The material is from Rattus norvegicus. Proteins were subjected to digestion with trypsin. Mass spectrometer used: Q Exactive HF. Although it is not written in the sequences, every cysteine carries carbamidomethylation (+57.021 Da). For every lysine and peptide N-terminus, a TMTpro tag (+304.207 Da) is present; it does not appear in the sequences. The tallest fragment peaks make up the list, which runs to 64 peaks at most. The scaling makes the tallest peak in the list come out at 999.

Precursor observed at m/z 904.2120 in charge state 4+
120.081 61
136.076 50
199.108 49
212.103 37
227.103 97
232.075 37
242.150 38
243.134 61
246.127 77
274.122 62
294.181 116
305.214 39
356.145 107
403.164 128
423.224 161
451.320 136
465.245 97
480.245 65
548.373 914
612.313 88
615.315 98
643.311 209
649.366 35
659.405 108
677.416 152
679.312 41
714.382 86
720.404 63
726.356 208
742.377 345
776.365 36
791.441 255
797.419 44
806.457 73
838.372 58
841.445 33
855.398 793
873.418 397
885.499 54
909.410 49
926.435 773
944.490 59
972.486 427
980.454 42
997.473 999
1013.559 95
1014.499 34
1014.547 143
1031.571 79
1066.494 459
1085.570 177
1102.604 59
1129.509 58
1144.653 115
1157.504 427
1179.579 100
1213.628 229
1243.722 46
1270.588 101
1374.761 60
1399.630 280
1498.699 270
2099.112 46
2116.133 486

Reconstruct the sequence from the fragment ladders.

Precursor: m/z 904.2120; charge: 4+; neutral mass: 3612.819 Da.

y ions in order from the C-terminus, measured from water plus a proton (19.018):
y1 451.320: +432.302 = K(+304.21)
y2 548.373: +97.053 = P
y3 677.416: +129.043 = E
y4 806.457: +129.041 = E
y6 1031.571: +225.114 = maybe P + Q; order not shown
y7 1144.653: +113.082 = L/I
y8 1243.722: +99.069 = V
y9 1374.761: +131.039 = M
y? 2116.133: +741.372 = a gap, not read here
Spacing between the final y ion and MH+: 1497.69 = a gap, not read here

b series, reading in from the N-terminus, initial value a proton (1.007):
b1 465.245: +464.238 = C(+57.02) with the terminal +304.21
b2 612.313: +147.068 = F
b3 726.356: +114.043 = N
b4 855.398: +129.042 = E
b5 926.435: +71.037 = A
b6 997.473: +71.038 = A
b7 1157.504: +160.031 = C(+57.02)
b8 1270.588: +113.084 = L/I
b9 1399.630: +129.042 = E
b10 1498.699: +99.069 = V

Together the steps give CFNEAACLEV<gap 741.372>MVL<gap 225.114>EEPK, with each open stretch written as its mass. Read L as L or I.

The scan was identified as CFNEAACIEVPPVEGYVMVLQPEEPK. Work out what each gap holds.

- PPVEGYV: calculated 741.370, observed 741.372
- QP: calculated 225.111, observed 225.114
The peptide's calculated mass is 3612.816 Da.

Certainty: 99%
Matched peaks: [(120.081, "F immonium"), (136.076, "Y immonium"), (199.108, "PE-CO internal"), (227.103, "PE internal"), (232.075, "AC internal"), (242.150, "LQ internal"), (243.134, "IE internal"), (246.127, "CI-CO internal"), (274.122, "CI internal"), (294.181, "VPP internal"), (305.214, "tag ion"), (356.145, "PEE internal"), (403.164, "CIE internal"), (423.224, "EVPP internal"), (451.320, "y1"), (465.245, "b1"), (480.245, "PPVEG internal"), (548.373, "y2"), (612.313, "b2"), (643.311, "PPVEGY internal"), (659.405, "y3-H2O"), (677.416, "y3"), (726.356, "b3"), (806.457, "y4"), (838.372, "b4-NH3"), (855.398, "b4"), (885.499, "y5-H2O"), (909.410, "b5-NH3"), (926.435, "b5"), (980.454, "b6-NH3"), (997.473, "b6"), (1013.559, "y6-H2O"), (1014.547, "y6-NH3"), (1031.571, "y6"), (1129.509, "a7"), (1144.653, "y7"), (1157.504, "b7"), (1243.722, "y8"), (1270.588, "b8"), (1374.761, "y9"), (1399.630, "b9"), (1498.699, "b10"), (2099.112, "y16-NH3"), (2116.133, "y16")]